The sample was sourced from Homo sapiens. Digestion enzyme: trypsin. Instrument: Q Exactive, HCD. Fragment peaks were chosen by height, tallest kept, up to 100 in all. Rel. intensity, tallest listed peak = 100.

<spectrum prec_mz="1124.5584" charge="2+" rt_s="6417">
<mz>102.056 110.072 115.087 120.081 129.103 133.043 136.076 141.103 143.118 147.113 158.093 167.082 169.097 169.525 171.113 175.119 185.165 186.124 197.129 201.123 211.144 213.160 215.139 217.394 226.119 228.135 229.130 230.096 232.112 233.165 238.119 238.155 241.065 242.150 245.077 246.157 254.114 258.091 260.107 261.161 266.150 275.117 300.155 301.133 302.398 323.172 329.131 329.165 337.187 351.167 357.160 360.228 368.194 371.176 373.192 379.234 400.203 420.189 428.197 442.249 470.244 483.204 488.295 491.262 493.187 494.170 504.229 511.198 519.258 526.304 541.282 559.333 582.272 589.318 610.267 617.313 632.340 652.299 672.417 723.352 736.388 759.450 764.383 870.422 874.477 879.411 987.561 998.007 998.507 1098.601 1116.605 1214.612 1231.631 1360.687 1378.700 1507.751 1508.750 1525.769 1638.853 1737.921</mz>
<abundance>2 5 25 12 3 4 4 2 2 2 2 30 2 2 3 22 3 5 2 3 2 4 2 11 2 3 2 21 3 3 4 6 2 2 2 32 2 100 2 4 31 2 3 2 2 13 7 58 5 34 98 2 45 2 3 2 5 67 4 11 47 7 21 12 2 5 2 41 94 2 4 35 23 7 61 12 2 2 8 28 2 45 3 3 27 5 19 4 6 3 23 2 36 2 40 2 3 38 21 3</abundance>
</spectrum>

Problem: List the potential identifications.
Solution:
1. (pyro)-QAAPC(cam)VLFFDELDSIAK(gg)AR, probability 0.99

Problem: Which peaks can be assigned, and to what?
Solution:
* 175.12 = y1 +R
* 246.16 = y2 +A
* 488.30 = y3 +K(gg)
* 559.33 = y4 +A
* 672.42 = y5 +I
* 759.45 = y6 +S
* 874.48 = y7 +D
* 987.56 = y8 +L
* 1116.61 = y9 +E
* 1231.63 = y10 +D
* 1378.70 = y11 +F
* 1525.77 = y12 +F
* 1638.85 = y13 +L
* 1737.92 = y14 +V
* 998.01 = y16^2+ +PC(cam)
* 254.11 = b3 +(pyro)-QAA
* 351.17 = b4 +P
* 511.20 = b5 +C(cam)
* 610.27 = b6 +V
* 723.35 = b7 +L
* 870.42 = b8 +F
* 158.09 = y1-17
* 229.13 = y2-17
* 1098.60 = y9-18
* 1214.61 = y10-17
* 1360.69 = y11-18
* 1507.75 = y12-18
* 1508.75 = y12-17
* 493.19 = b5-18
* 494.17 = b5-17
* 226.12 = a3
* 323.17 = a4
* 483.20 = a5
* 582.27 = a6
* 141.10 = int. AP-28
* 169.10 = int. AP
* 185.17 = int. VL-28
* 201.12 = int. SI
* 213.16 = int. VL
* 230.10 = int. PC(cam)-28
* 232.11 = int. C(cam)V-28
* 233.17 = int. LF-28
* 245.08 = int. DE
* 258.09 = int. PC(cam)
* 260.11 = int. C(cam)V
* 261.16 = int. LF
* 329.13 = int. APC(cam)
* 357.16 = int. PC(cam)V
* 360.23 = int. VLF
* 373.19 = int. C(cam)VL
* 428.20 = int. APC(cam)V
* 470.24 = int. PC(cam)VL
* 617.31 = int. PC(cam)VLF
* 764.38 = int. PC(cam)VLFF
* 102.06 = imm(E)
* 120.08 = imm(F)
* 133.04 = imm(C(cam))
* 998.51 = y16^2+ M+1

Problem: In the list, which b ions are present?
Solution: b3, b4, b5, b6, b7 and b8.

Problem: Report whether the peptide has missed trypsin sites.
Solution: It has none.